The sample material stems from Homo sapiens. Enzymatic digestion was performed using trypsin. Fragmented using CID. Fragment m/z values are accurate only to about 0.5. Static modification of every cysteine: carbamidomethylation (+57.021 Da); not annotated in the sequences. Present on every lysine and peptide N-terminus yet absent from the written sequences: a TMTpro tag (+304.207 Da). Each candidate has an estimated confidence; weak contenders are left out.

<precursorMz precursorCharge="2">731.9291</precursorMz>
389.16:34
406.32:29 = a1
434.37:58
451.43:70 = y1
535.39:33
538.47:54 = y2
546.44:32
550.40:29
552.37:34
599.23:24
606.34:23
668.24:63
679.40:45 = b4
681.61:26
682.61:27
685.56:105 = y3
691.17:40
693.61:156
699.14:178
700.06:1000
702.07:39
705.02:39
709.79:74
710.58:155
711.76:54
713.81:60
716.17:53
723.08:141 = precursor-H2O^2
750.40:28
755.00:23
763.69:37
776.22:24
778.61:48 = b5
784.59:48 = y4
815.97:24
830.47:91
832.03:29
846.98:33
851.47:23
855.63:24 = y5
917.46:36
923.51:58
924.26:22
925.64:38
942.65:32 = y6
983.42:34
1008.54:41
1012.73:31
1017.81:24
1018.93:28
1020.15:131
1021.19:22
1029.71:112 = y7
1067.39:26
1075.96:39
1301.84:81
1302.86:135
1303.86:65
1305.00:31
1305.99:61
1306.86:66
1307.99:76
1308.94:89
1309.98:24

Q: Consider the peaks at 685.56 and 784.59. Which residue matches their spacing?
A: Gap of 99.03 observed, consistent with residue mass 99.07 for valine (V).

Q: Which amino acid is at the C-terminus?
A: K = lysine.

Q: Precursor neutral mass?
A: The calculation (m/z − 1.00728) × 2 returns 1461.844 Da.

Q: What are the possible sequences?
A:
  ESSAVFSK	99%

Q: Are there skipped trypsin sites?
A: None were missed.

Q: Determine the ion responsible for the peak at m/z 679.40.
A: m/z 679.40 represents b4, namely the first 4 residues (ESSA), charge 1+.